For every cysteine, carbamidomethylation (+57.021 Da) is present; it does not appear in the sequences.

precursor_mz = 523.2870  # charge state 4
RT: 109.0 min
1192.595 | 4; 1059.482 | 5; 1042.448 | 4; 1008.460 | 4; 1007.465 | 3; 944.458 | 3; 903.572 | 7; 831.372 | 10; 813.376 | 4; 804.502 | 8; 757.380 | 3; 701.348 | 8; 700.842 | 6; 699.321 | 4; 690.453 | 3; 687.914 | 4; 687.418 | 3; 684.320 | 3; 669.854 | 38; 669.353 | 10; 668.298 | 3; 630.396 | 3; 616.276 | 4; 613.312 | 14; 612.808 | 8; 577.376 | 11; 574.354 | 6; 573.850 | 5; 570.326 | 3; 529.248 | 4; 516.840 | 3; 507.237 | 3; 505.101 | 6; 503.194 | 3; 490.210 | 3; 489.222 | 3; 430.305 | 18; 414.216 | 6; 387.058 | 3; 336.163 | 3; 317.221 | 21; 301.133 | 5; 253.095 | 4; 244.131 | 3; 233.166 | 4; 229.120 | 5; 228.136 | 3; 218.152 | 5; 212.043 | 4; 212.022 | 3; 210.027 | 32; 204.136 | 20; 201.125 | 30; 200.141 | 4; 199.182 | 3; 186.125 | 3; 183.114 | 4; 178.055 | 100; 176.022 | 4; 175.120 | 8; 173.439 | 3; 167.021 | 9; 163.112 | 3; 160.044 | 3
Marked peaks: 204.136 is y2 +GK, 317.221 is y3 +L, 430.305 is y4 +I, 577.376 is y5 +F, 690.453 is y6 +L, 804.502 is y7 +N, 903.572 is y8 +V, 573.850 is y10^2+ +DK, 630.396 is y11^2+ +I, 687.418 is y12^2+ +N, 414.216 is b3 +LYH, 529.248 is b4 +D, 616.276 is b5 +S, 831.372 is b7 +TN, 944.458 is b8 +I, 1059.482 is b9 +D, 700.842 is b12^2+ +KVN, 757.380 is b13^2+ +L, 186.125 is y2-H2O, 699.321 is b6-H2O, 1042.448 is b9-NH3, 503.194 is internal YHDS, 574.354 is y10^2+ M+1, 701.348 is b12^2+ M+1
Proposed peptide: LYHDSTNIDKVNLFILGK
Est. probability: 0.99
Elemental formula: C96H152N24O28; Monoisotopic mass: 2089.1208 Da; Error: -0.9 ppm; Explained intensity: 32%; Source protein: Rho GTPase-activating protein 5 (ARHGAP5, Q13017); Position in protein: 586-603; Species: Homo sapiens; Neutral mass: 2089.119 Da

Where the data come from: The analysed material came from Homo sapiens. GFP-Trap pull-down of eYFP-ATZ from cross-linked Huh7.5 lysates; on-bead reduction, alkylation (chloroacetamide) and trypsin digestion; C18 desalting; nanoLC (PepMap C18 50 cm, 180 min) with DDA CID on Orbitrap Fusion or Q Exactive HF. Sample details: strain: Huh7.5; material: hepatoma cells; treatment: transfected with eYFP-ATZ; extract: GFP-Trap pull-down of eYFP-ATZ. Enzymatic digestion was performed using trypsin. The fragments were produced by HCD.